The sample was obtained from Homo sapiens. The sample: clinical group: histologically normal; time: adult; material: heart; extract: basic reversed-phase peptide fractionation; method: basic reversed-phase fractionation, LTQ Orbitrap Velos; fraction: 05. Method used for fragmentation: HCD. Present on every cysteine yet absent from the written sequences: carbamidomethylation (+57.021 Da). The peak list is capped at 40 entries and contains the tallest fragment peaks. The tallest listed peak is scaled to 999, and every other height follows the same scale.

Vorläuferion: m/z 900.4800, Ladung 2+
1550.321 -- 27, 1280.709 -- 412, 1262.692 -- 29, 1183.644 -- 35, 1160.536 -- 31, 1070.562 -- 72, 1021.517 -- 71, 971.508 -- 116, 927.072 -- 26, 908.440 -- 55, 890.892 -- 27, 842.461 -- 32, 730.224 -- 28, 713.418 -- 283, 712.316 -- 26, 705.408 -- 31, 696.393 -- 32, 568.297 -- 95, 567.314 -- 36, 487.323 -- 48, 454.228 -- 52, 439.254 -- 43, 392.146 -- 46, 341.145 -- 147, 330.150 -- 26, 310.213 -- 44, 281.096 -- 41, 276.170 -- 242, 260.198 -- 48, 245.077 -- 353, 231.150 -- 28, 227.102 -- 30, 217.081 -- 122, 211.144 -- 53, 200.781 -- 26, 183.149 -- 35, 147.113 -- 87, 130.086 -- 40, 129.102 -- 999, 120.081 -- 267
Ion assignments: 147.11 = y1; 260.20 = y2; 487.32 = y4; 713.42 = y6; 842.46 = y7; 971.51 = y8; 1070.56 = y9; 1280.71 = y11; 245.08 = b2; 392.15 = b3; 129.10 = y1-H2O; 130.09 = y1-NH3; 696.39 = y6-NH3; 1262.69 = y11-H2O; 217.08 = a2; 183.15 = int. PL-CO; 211.14 = int. PL; 227.10 = int. EP; 276.17 = int. FK; 310.21 = int. PLV; 341.15 = int. PQ(deam)N; 439.25 = int. PLVE; 454.23 = int. PQ(deam)NL; 567.31 = int. PQ(deam)NLI; 568.30 = int. PLVEE; 120.08 = immonium F
Match: DEFKPLVEEPQ(deam)NLIK
Est. probability: 95%
Modified residues: deamidation on Q11
Formula: C82H130N18O27
Precursor error: +5.6 ppm
From protein: Albumin (ALB, P02768)
Taxon: Homo sapiens
Neutral mass: 1798.945 Da